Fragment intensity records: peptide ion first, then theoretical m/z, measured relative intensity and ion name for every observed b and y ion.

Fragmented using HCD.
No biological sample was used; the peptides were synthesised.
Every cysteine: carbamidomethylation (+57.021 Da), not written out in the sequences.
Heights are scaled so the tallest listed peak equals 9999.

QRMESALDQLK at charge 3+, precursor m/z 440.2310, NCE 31
- 147.113 9999 = y1
- 252.145 176 = y4++
- 260.197 5341 = y2
- 273.129 450 = b4++
- 285.167 1186 = b2
- 308.687 308 = y5++
- 316.645 204 = b5++
- 344.205 182 = y6++
- 352.163 344 = b6++
- 388.255 622 = y3
- 503.282 4265 = y4
- 545.250 1697 = b4
- 616.366 2512 = y5
- 632.282 1501 = b5
- 687.404 554 = y6
- 703.319 2505 = b6
- 774.436 298 = y7
- 816.403 111 = b7
- 903.478 53 = y8
- 931.430 139 = b8
- 1059.489 58 = b9

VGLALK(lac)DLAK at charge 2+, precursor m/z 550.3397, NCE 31
- 147.113 2042 = y1
- 157.097 4294 = b2
- 218.150 1553 = y2
- 270.181 4440 = b3
- 323.692 29 = y5++
- 327.713 87 = b6++
- 331.234 1660 = y3
- 341.218 1359 = b4
- 380.234 1141 = y6++
- 415.753 1151 = y7++
- 446.261 2002 = y4
- 454.302 252 = b5
- 472.295 968 = y8++
- 477.287 301 = b9++
- 500.806 33 = y9++
- 646.377 6332 = y5
- 654.419 368 = b6
- 759.461 8022 = y6
- 769.445 230 = b7
- 830.498 9999 = y7
- 882.529 19 = b8
- 943.582 1709 = y8
- 953.567 69 = b9
- 1000.604 5449 = y9

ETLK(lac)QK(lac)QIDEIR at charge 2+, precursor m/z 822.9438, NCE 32
- 175.119 8788 = y1
- 231.098 2661 = b2
- 288.203 6201 = y2
- 417.246 3852 = y3
- 487.269 499 = y7++
- 532.273 7455 = y4
- 544.298 3171 = b4
- 551.299 90 = y8++
- 645.357 6508 = y5
- 651.357 2093 = y9++
- 672.356 772 = b5
- 679.346 195 = b10++
- 707.899 809 = y10++
- 758.422 716 = y11++
- 773.415 8095 = y6
- 872.472 712 = b6
- 973.531 8437 = y7
- 1000.531 139 = b7
- 1101.590 9999 = y8
- 1113.615 466 = b8
- 1228.642 135 = b9
- 1301.706 3137 = y9
- 1357.685 522 = b10
- 1414.790 50 = y10

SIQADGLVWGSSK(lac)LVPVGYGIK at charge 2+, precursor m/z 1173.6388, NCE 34
- 147.113 423 = y1
- 201.123 744 = b2
- 317.218 831 = y3
- 329.182 1466 = b3
- 400.219 449 = b4
- 480.282 633 = y4
- 537.303 2379 = y5
- 572.267 546 = b6
- 636.372 316 = y6
- 685.352 570 = b7
- 733.424 9999 = y7
- 784.420 318 = b8
- 832.493 769 = y8
- 945.577 294 = y9
- 1145.693 249 = y10
- 1376.778 549 = y13
- 1562.858 724 = y14

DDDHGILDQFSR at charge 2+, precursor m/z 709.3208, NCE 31
- 175.119 2827 = y1
- 231.061 256 = b2
- 327.130 29 = b6++
- 346.088 286 = b3
- 383.198 53 = y6++
- 409.219 412 = y3
- 441.185 57 = b8++
- 468.251 101 = y8++
- 483.147 3418 = b4
- 505.215 183 = b9++
- 536.780 4572 = y9++
- 537.278 5903 = y4
- 540.168 3017 = b5
- 594.294 2666 = y10++
- 622.265 186 = b11++
- 651.807 1359 = y11++
- 652.305 3293 = y5
- 653.253 3310 = b6
- 765.389 6894 = y6
- 878.473 2612 = y7
- 881.364 856 = b8
- 935.495 9999 = y8
- 1009.422 449 = b9
- 1072.553 575 = y9
- 1156.491 164 = b10
- 1187.580 20 = y10
- 1243.523 22 = b11

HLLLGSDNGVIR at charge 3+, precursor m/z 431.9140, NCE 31
- 175.119 9999 = y1
- 239.163 363 = b4++
- 251.150 3127 = b2
- 267.674 236 = b5++
- 279.672 148 = y5++
- 288.203 4470 = y2
- 337.185 47 = y6++
- 364.234 2812 = b3
- 387.271 1359 = y3
- 409.212 555 = y8++
- 425.725 297 = b8++
- 444.293 2505 = y4
- 454.235 252 = b9++
- 477.318 1016 = b4
- 503.769 381 = b10++
- 534.340 918 = b5
- 558.336 1681 = y5
- 560.311 61 = b11++
- 621.372 529 = b6
- 673.363 5346 = y6
- 736.399 481 = b7
- 760.395 947 = y7
- 817.416 272 = y8
- 907.463 75 = b9

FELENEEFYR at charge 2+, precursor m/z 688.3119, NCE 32
- 175.119 5986 = y1
- 277.118 9999 = b2
- 338.182 835 = y2
- 390.202 2092 = b3
- 429.193 707 = y6++
- 485.251 1831 = y3
- 519.245 561 = b4
- 614.293 2820 = y4
- 743.336 2495 = y5
- 762.330 293 = b6
- 857.379 5405 = y6
- 986.421 5639 = y7
- 1099.505 7314 = y8
- 1228.548 646 = y9

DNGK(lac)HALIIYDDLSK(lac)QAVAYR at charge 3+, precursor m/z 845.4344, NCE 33
- 175.119 4836 = y1
- 230.077 321 = b2
- 287.099 158 = b3
- 338.182 3581 = y2
- 404.701 242 = b7++
- 409.219 9149 = y3
- 454.253 443 = y7++
- 461.243 424 = b8++
- 487.215 338 = b4
- 497.769 223 = y8++
- 508.288 4934 = y4
- 517.785 347 = b9++
- 579.325 7031 = y5
- 624.274 1691 = b5
- 695.311 4104 = b6
- 707.383 8417 = y6
- 714.344 265 = b12++
- 808.395 7236 = b7
- 907.500 5571 = y7
- 921.479 9999 = b8
- 994.532 9350 = y8
- 1034.563 5546 = b9
- 1063.542 136 = b18++
- 1107.616 1451 = y9
- 1197.626 1053 = b10
- 1222.643 1763 = y10
- 1312.653 1005 = b11
- 1337.670 2084 = y11
- 1427.680 2192 = b12
- 1500.733 1566 = y12
- 1540.764 747 = b13
- 1613.817 278 = y13
- 1627.796 1161 = b14

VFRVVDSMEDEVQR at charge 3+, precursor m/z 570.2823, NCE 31
- 175.119 8983 = y1
- 202.126 307 = b3++
- 247.144 485 = b2
- 303.178 6410 = y2
- 358.708 318 = b6++
- 402.246 5141 = y3
- 453.703 569 = y7++
- 502.314 2298 = b4
- 531.289 3667 = y4
- 589.779 563 = b10++
- 601.382 1942 = b5
- 646.315 9999 = y5
- 654.300 554 = b11++
- 703.835 353 = b12++
- 716.409 4628 = b6
- 731.851 1155 = y12++
- 775.358 8608 = y6
- 803.441 8529 = b7
- 805.386 4480 = y13++
- 906.399 1932 = y7
- 934.482 4475 = b8
- 993.431 1213 = y8
- 1108.458 742 = y9
- 1178.551 882 = b10
- 1307.594 286 = b11

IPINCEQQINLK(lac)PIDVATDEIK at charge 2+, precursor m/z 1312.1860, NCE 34
- 147.113 733 = y1
- 211.144 1632 = b2
- 260.197 1352 = y2
- 324.228 483 = b3
- 389.239 717 = y3
- 438.271 915 = b4
- 504.266 854 = y4
- 605.314 2245 = y5
- 676.351 2585 = y6
- 775.420 2593 = y7
- 890.447 1637 = y8
- 1100.583 9999 = y10
- 1300.699 2778 = y11
- 1413.784 1274 = y12
- 1527.826 2091 = y13
- 1640.911 778 = y14

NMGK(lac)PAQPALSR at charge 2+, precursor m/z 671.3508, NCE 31
- 175.119 485 = y1
- 246.091 2573 = b2
- 262.151 343 = y2
- 303.112 886 = b3
- 336.163 10 = b6++
- 375.235 144 = y3
- 420.240 606 = y8++
- 446.272 93 = y4
- 503.228 556 = b4
- 520.298 130 = y9++
- 540.779 23 = b10++
- 543.325 1611 = y5
- 548.809 5 = y10++
- 600.281 94 = b5
- 614.329 102 = y11++
- 671.383 7914 = y6
- 742.421 330 = y7
- 799.377 13 = b7
- 839.473 9999 = y8
- 896.429 36 = b8
- 1039.589 294 = y9
- 1080.551 3 = b10
- 1096.611 1056 = y10

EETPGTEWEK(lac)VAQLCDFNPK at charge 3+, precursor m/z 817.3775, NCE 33
- 147.113 4685 = y1
- 244.166 9999 = y2
- 259.092 5302 = b2
- 358.208 4445 = y3
- 360.140 2163 = b3
- 505.277 5414 = y4
- 615.262 978 = b6
- 620.304 4685 = y5
- 744.305 1843 = b7
- 760.874 1193 = y12++
- 779.357 2798 = b13++
- 930.384 1415 = b8
- 1059.427 2355 = b9
- 1259.543 2590 = b10

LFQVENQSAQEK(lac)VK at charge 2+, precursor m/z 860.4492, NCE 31
- 147.113 805 = y1
- 246.181 245 = y2
- 261.160 572 = b2
- 389.218 1424 = b3
- 446.297 399 = y3
- 488.287 233 = b4
- 495.267 7 = y8++
- 575.340 315 = y4
- 617.329 183 = b5
- 703.398 267 = y5
- 731.372 103 = b6
- 737.862 9 = b12++
- 774.436 413 = y6
- 787.396 18 = b13++
- 803.907 63 = y13++
- 859.431 42 = b7
- 861.468 9999 = y7
- 989.526 197 = y8
- 1103.569 552 = y9
- 1232.612 995 = y10
- 1331.680 606 = y11
- 1459.739 84 = y12
- 1606.807 8 = y13

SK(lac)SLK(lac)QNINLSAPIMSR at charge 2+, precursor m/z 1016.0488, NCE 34
- 175.119 2566 = y1
- 262.151 1650 = y2
- 288.155 5161 = b2
- 375.187 5273 = b3
- 393.191 1748 = y3
- 488.271 964 = b4
- 506.276 337 = y4
- 603.328 9999 = y5
- 674.365 3945 = y6
- 688.388 977 = b5
- 761.397 6782 = y7
- 763.415 596 = b13++
- 816.446 565 = b6
- 874.482 3357 = y8
- 930.489 772 = b7
- 988.524 9540 = y9
- 1043.573 561 = b8
- 1101.609 3623 = y10
- 1157.616 290 = b9
- 1215.651 7074 = y11
- 1270.700 495 = b10
- 1343.710 8261 = y12
- 1543.826 4199 = y13
- 1656.910 1202 = y14
- 1743.942 2226 = y15